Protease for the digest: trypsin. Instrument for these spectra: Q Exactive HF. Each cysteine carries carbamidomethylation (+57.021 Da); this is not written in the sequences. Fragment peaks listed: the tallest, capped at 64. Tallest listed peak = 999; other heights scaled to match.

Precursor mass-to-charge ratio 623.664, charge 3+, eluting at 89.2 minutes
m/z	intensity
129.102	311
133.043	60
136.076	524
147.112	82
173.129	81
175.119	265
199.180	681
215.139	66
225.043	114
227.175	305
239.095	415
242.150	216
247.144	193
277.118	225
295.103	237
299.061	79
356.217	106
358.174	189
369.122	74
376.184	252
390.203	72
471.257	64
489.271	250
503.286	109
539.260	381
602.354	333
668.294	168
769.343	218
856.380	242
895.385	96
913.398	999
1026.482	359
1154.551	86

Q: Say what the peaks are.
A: immonium Y = 136.076; y1 = 175.119; a2 = 199.180; b2 = 227.175; int(LQ) = 242.150; int(FV) = 247.144; int(EF) = 277.118; b3 = 356.217; int(EFV-H2O) = 358.174; int(EFV) = 376.184; int(IEF) = 390.203; int(IEFV) = 489.271; b4 = 503.286; y4 = 539.260; b5 = 602.354; y5 = 668.294; y6 = 769.343; y7 = 856.380; y8-H2O = 895.385; y8 = 913.398; y9 = 1026.482; y10 = 1154.551

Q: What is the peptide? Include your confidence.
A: IIEFVLQIGSTESNYR, confident

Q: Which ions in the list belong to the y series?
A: y1, y4, y5, y6, y7, y8, y9 and y10.

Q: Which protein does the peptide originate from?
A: Reelin (DPMN_131701, A0A9D4FR46), residues 302 to 317.